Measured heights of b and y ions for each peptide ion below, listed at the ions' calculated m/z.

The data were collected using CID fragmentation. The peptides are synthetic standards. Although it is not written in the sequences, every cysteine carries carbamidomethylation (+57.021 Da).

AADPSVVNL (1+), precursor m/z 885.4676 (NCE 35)
258.108[0.01] [b3];
345.213[0.01] [y3];
355.161[0.04] [b4];
442.193[0.01] [b5];
444.282[0.01] [y4];
531.314[0.01] [y5];
541.262[0.43] [b6];
628.366[0.50] [y6];
640.330[1.00] [b7];
743.393[0.14] [y7];
754.373[0.37] [b8];
814.430[0.01] [y8]

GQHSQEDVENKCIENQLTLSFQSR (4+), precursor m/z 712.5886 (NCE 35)
262.151[0.07] [y2];
269.143[0.02] [y4^2];
312.659[0.02] [y5^2];
323.146[0.01] [b3];
334.143[0.01] [b6^2];
369.201[0.07] [y6^2];
390.210[0.14] [y3];
418.190[0.21] [b11^3];
419.725[0.04] [y7^2];
441.191[0.02] [b8^2];
471.533[0.04] [b12^3];
476.267[0.09] [y8^2];
505.712[0.03] [b9^2];
509.228[0.03] [b13^3];
537.278[0.58] [y4];
538.237[0.20] [b5];
540.296[0.04] [y9^2];
552.242[0.04] [b14^3];
575.298[0.03] [y14^3];
590.257[0.16] [b15^3];
597.317[0.09] [y10^2];
613.312[0.32] [y15^3];
624.310[1.00] [y5];
626.781[0.09] [b11^2];
632.943[0.76] [b16^3];
656.327[0.77] [y16^3];
661.839[0.30] [y11^2];
670.638[0.99] [b17^3];
689.349[0.15] [y17^3];
704.320[0.96] [b18^3];
706.797[0.01] [b12^2];
718.381[0.03] [y12^2];
727.692[0.06] [y18^3];
737.394[0.53] [y6];
742.015[0.02] [b19^3];
763.339[0.11] [b13^2];
770.706[0.05] [y19^3];
771.026[0.58] [b20^3];
782.306[0.07] [b7];
813.392[0.03] [y20^3];
820.048[0.14] [b21^3];
827.860[0.20] [b14^2];
838.442[0.78] [y7];
842.403[0.02] [y21^3];
862.734[0.25] [b22^3];
881.375[0.14] [b8];
884.881[0.19] [b15^2];
891.745[0.20] [b23^3];
919.465[0.08] [y15^2];
948.911[0.80] [b16^2];
951.526[0.22] [y8];
983.986[0.02] [y16^2];
1005.453[0.32] [b17^2];
1010.417[0.07] [b9];
1033.520[0.01] [y17^2];
1055.977[0.13] [b18^2];
1079.584[0.01] [y9];
1091.034[0.02] [y18^2];
1112.519[0.08] [b19^2];
1124.460[0.06] [b10];
1219.584[0.01] [y20^2];
1229.569[0.01] [b21^2];
1252.555[0.01] [b11];
1293.598[0.01] [b22^2]

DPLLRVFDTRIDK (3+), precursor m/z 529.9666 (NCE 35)
188.116[0.01] [y3^2];
213.087[0.02] [b2];
262.140[0.01] [y2];
266.166[0.01] [y4^2];
298.182[0.01] [b5^2];
316.690[1.00] [y5^2];
326.171[0.03] [b3];
374.203[0.01] [y6^2];
375.224[0.01] [y3];
439.255[0.01] [b4];
447.738[0.01] [y7^2];
478.764[0.01] [b8^2];
497.272[0.01] [y8^2];
531.325[0.01] [y4];
575.322[0.04] [y9^2];
595.356[0.01] [b5];
607.338[0.01] [b10^2];
631.864[0.15] [y10^2];
632.373[0.19] [y5];
663.880[0.10] [b11^2];
688.406[0.16] [y11^2];
694.425[0.02] [b6];
721.394[0.12] [b12^2];
736.933[0.03] [y12^2];
747.400[0.03] [y6];
841.493[0.17] [b7];
894.468[0.01] [y7];
956.520[0.30] [b8];
993.536[0.01] [y8];
1057.568[0.01] [b9];
1149.637[0.01] [y9]